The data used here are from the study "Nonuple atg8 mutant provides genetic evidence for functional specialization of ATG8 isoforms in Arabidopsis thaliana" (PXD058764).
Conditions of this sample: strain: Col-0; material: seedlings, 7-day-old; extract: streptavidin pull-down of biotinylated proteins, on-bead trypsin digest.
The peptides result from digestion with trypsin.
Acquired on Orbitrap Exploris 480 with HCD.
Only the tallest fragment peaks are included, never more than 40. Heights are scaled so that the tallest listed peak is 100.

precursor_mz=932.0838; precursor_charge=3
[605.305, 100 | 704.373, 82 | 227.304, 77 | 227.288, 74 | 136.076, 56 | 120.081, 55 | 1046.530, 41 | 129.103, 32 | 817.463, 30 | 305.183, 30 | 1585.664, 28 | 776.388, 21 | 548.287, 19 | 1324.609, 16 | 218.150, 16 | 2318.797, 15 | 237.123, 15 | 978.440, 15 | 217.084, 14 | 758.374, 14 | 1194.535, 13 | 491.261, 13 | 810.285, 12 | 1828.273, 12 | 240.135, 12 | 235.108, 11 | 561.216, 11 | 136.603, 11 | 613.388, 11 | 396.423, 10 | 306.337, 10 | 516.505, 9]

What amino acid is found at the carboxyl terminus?
Residue: lysine (K).

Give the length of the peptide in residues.
Number of residues: 24.

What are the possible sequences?
#1 EKEEFISDFSEEDYNDIVGGWSAK 0.99

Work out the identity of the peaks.
immonium F 120.081, y_1-H2O 129.103, immonium Y 136.076, int. SE 217.084, y_2 218.150, int. FS 235.108, b_2-H2O 240.135, y_3 305.183, y_4 491.261, y_5 548.287, y_6 605.305, y_7 704.373, b_6-H2O 758.374, b_6 776.388, y_8 817.463, b_8 978.440, y_10 1046.530, b_10-H2O 1194.535, y_12 1324.609, b_13 1585.664

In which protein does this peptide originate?
Phosphoethanolamine N-methyltransferase 2 (NMT2, Q944H0), residues 449 to 472; the same sequence is also encoded elsewhere (other genes: 4).

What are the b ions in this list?
b6, b8 and b13.

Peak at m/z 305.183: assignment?
m/z 305.183 is identified as y_3, representing the last 3 residues (SAK), charge 1+.

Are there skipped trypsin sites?
1, on the C-terminal side of K2.